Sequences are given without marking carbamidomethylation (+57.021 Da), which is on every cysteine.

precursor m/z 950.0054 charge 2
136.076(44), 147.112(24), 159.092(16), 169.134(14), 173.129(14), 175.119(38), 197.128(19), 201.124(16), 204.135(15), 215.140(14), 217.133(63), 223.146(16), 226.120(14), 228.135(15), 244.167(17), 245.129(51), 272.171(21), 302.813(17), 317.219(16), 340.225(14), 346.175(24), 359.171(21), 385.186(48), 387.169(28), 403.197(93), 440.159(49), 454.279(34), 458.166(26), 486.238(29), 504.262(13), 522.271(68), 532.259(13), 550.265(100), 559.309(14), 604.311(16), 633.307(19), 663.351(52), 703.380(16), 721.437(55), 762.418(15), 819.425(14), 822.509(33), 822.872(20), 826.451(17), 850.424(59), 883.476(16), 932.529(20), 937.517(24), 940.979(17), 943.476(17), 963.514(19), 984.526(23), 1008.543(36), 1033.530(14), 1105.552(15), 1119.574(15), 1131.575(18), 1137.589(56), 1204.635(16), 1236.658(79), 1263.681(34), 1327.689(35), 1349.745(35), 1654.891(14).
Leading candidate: (+26)-AFTGFIVEADTPGIHIGK
Confidence in the match: 0.90
Intensity explained: 51%
Peak identities:
147.11	y1
204.14	y2
217.13	a2
245.13	b2
317.22	y3
346.18	b3
385.19	b4-H2O
403.20	b4
454.28	y4
522.27	a5
532.26	b5-H2O
550.27	b5
663.35	b6
721.44	y7
762.42	b7
819.43	y16-NH3 2+
937.52	y9
1008.54	y10
1119.57	y11-H2O
1137.59	y11
1236.66	y12
1349.75	y13
1654.89	y16

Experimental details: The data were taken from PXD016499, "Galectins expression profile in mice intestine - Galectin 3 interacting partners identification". The sample originates from Mus musculus. Sample details: strain: C57BL/6; material: jejunum enterocytes. Digestion was done with trypsin. Fragmentation was carried out by HCD.